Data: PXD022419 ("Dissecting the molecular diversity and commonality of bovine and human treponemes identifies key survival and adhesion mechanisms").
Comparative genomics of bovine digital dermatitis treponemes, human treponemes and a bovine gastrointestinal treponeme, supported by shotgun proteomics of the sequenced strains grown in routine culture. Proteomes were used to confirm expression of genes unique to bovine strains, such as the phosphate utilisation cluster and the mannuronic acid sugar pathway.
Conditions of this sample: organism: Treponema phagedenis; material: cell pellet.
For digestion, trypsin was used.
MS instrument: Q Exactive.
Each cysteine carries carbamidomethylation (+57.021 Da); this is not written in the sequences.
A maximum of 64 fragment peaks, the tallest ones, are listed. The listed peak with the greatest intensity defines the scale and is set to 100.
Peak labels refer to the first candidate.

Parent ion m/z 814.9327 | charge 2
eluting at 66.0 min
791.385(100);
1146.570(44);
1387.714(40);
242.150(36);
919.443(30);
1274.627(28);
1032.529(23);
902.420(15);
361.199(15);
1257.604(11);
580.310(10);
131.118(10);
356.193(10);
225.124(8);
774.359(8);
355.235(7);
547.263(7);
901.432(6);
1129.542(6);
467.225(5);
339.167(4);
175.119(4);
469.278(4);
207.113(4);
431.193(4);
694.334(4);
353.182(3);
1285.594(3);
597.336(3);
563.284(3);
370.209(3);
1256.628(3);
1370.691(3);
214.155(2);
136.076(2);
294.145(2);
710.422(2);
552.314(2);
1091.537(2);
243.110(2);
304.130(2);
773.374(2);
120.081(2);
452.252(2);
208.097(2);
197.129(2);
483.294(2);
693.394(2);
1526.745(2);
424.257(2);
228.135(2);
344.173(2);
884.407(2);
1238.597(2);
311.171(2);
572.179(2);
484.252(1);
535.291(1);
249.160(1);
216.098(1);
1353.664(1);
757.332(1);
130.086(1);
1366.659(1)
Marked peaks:
m/z 175.119: y1 +R
m/z 361.199: y2 +W
m/z 547.263: y4 +GE
m/z 694.334: y5 +F
m/z 791.385: y6 +P
m/z 919.443: y7 +Q
m/z 1032.529: y8 +L
m/z 1146.570: y9 +N
m/z 1274.627: y10 +Q
m/z 1387.714: y11 +L
m/z 242.150: b2 +LQ
m/z 355.235: b3 +L
m/z 483.294: b4 +Q
m/z 597.336: b5 +N
m/z 710.422: b6 +L
m/z 344.173: y2-NH3
m/z 773.374: y6-H2O
m/z 774.359: y6-NH3
m/z 901.432: y7-H2O
m/z 902.420: y7-NH3
m/z 1129.542: y9-NH3
m/z 1256.628: y10-H2O
m/z 1257.604: y10-NH3
m/z 1370.691: y11-NH3
m/z 225.124: b2-NH3
m/z 580.310: b5-NH3
m/z 693.394: b6-NH3
m/z 214.155: a2
m/z 228.135: internal-NL
m/z 243.110: internal-QN
m/z 356.193: internal-LQN
m/z 370.209: internal-QLQ
m/z 431.193: internal-PFGE
m/z 469.278: internal-LQNL
m/z 484.252: internal-QLQN
m/z 120.081: imm. F
ID: LQLQNLQPFGEWR
Confidence: 99%
Formula: C75H113N21O20
Calculated monoisotopic mass: 1627.8471 Da
Precursor error: +2.3 ppm
Share of listed intensity explained: 87%
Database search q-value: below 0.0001
Measured neutral mass: 1627.851 Da
Residues whose order the peaks leave open: L1-Q2, G10-E11